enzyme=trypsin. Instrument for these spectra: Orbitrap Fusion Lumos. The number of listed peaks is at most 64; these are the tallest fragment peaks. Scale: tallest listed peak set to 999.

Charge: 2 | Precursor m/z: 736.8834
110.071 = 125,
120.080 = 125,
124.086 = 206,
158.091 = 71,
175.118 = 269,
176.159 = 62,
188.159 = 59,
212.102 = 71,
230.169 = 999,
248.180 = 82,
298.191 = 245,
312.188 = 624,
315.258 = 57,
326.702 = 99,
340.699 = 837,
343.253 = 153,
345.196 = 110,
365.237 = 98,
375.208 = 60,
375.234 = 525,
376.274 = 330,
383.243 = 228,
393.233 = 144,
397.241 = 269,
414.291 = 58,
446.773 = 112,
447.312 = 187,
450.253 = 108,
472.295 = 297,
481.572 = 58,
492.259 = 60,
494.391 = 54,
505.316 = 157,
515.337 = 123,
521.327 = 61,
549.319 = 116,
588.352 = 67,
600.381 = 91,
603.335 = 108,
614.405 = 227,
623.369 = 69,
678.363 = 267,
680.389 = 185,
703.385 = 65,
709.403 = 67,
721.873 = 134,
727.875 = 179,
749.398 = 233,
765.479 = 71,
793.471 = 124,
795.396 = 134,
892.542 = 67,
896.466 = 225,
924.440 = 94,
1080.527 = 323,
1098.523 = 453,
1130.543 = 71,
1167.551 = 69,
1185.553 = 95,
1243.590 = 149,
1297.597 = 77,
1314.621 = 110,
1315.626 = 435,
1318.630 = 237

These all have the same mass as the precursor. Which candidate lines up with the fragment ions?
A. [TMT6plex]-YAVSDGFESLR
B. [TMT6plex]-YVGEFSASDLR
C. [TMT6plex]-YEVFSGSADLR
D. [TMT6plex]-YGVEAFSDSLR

[TMT6plex]-YGVEAFSDSLR, candidate D.

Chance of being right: 99%
Peak identities:
m/z 120.080: F immonium
m/z 158.091: y1-NH3
m/z 175.118: y1
m/z 230.169: tag ion
m/z 365.237: a1
m/z 375.234: y3
m/z 393.233: b1
m/z 450.253: b2
m/z 521.327: a3
m/z 549.319: b3
m/z 678.363: b4
m/z 727.875: precursor-H2O^2
m/z 749.398: b5
m/z 795.396: y7
m/z 896.466: b6
m/z 924.440: y8
m/z 1080.527: y10
m/z 1098.523: b8
m/z 1167.551: b9-H2O
m/z 1185.553: b9